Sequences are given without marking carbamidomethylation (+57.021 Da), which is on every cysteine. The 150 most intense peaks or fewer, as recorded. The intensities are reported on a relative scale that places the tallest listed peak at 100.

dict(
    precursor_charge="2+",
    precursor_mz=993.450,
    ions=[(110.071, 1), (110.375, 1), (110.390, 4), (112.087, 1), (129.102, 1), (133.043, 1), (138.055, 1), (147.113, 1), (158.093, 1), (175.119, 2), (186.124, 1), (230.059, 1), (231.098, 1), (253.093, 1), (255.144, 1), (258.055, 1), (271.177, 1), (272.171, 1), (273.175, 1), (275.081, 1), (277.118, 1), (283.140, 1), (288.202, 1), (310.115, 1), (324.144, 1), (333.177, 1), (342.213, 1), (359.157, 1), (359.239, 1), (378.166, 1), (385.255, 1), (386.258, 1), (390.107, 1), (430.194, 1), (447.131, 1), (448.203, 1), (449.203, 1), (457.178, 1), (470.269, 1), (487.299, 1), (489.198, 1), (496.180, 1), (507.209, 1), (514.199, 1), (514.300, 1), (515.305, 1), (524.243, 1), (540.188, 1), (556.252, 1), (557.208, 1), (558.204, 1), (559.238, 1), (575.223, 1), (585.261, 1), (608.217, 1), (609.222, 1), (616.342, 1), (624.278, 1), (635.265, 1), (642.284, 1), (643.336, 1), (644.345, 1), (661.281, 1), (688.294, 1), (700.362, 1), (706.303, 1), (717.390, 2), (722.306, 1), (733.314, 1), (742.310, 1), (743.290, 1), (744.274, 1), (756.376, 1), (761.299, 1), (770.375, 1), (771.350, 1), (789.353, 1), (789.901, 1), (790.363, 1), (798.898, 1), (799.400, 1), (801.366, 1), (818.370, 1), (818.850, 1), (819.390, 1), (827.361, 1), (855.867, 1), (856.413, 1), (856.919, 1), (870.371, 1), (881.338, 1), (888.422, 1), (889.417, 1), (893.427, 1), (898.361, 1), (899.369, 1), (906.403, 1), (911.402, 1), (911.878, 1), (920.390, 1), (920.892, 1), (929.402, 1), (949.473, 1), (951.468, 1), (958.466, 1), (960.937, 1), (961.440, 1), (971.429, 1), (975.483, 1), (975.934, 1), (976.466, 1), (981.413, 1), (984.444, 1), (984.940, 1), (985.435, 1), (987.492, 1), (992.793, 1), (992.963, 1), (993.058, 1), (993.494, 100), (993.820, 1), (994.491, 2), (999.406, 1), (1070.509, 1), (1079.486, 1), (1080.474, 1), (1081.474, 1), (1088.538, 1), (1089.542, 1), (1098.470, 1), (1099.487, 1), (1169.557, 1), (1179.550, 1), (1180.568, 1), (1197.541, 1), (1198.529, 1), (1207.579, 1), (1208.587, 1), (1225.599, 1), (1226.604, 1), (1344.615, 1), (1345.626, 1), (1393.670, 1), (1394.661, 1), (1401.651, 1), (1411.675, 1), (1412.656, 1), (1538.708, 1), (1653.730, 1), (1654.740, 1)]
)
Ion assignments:
imm. H 110.071
y1-18 129.102
a1 133.043
y1 147.113
GK internal 186.124
HD internal 253.093
b2-17 258.055
b2 275.081
GHD internal 310.115
WH internal 324.144
y3 333.177
b3 390.107
y4-18 430.194
b4 447.131
y4 448.203
y4 iso1 449.203
b5-18 557.208
b5-17 558.204
b5 575.223
y5 585.261
y6-18 624.278
y6 642.284
b6-18 743.290
b6-17 744.274
b6 761.299
y13^2+ 770.375
y7-18 771.350
y7 789.353
y14-18^2+ 789.901
y7 iso1 790.363
y14^2+ 798.898
y14^2+ iso1 799.400
b14-18^2+ 818.370
b14-17^2+ 818.850
b14^2+ 827.361
b15^2+ 855.867
y15^2+ 856.413
y15^2+ iso1 856.919
a7 870.371
b7-17 881.338
y8 888.422
b7 898.361
b7 iso1 899.369
b16-18^2+ 911.402
b16-17^2+ 911.878
b16^2+ 920.390
b16^2+ iso1 920.892
b8-18 981.413
parent-18^2+ 984.444
parent-18^2+ iso1 984.940
parent-18^2+ iso2 985.435
y9 987.492
b8 999.406
y10-18 1070.509
b9-18 1080.474
b9-18 iso1 1081.474
y10 1088.538
y10 iso1 1089.542
b9 1098.470
a10 1169.557
b10-18 1179.550
b10 1197.541
y11-18 1207.579
y11-18 iso1 1208.587
y11 1225.599
y11 iso1 1226.604
b11 1344.615
b11 iso1 1345.626
y12-18 1393.670
b12 1401.651
y12 1411.675
b13 1538.708
b14 1653.730
b14 iso1 1654.740
Interpretation: CNDGKWHTVVFGHDGEK
Conf.: high
Monoisotopic mass: 1984.8850 Da; Share of listed intensity explained: 16%; Backbone bonds with an ion: 15 of 16; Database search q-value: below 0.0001; Protein's organism: Homo sapiens; Stretches of unproven order: C1-N2

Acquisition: Organism(s): Homo sapiens. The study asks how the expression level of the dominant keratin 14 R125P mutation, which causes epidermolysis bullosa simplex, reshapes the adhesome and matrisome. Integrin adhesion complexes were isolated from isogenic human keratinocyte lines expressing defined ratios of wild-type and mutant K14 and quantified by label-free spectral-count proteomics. Recorded for this sample: material: integrin adhesion complexes from keratinocytes; time: 72 h culture; extract: DTBP-crosslinked integrin adhesion complex isolation, in-gel trypsin digestion. Protein cleavage by trypsin. Instrument used: Q Exactive HF.